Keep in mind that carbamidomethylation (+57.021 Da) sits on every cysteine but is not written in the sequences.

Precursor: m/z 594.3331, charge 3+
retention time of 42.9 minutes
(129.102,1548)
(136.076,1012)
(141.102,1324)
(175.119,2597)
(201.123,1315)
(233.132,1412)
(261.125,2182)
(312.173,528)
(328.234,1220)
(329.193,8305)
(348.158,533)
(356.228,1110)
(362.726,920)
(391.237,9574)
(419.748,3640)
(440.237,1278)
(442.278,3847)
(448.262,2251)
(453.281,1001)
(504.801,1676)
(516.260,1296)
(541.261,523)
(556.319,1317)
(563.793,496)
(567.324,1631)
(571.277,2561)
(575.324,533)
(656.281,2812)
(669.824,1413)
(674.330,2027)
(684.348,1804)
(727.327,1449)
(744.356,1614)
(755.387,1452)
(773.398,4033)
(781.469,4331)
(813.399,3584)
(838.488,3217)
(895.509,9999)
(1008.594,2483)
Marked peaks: {"y8": 895.509, "y6(2+)": 391.237, "y3": 329.193, "y6": 781.469, "b6": 773.398, "y4": 442.278, "y7(2+)": 419.748, "y7": 838.488, "y1": 175.119, "y9": 1008.594, "y8(2+)": 448.262, "b5": 674.330, "y9(2+)": 504.801, "b6-H2O": 755.387, "internal TV": 201.123, "b3": 516.260, "a2": 328.234, "b2": 356.228, "internal PK(+114.04)L": 453.281}
Top hit: K(+114.04)LCGTVLGGPK(+114.04)LPGR, fairly confident
PTMs: a diglycine remnant of ubiquitin on K1 and a diglycine remnant of ubiquitin on K11 | Precursor error: -0.2 ppm | Matched intensity: 68% | Cleavages seen: 10 of 14 | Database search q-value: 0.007 | From protein: Cathepsin B (Ctsb, P10605) | Taxon: Mus musculus | Neutral mass: 1779.977 Da

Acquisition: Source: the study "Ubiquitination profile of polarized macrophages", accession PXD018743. The sample was taken from Mus musculus. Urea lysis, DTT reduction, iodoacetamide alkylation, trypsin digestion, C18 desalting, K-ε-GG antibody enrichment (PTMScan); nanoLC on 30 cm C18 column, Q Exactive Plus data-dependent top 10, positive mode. Sample details: material: macrophages; treatment: interleukin-4; extract: K-ε-GG ubiquitin remnant peptide enrichment. Peptides were produced with trypsin as the protease. Fragmented by HCD.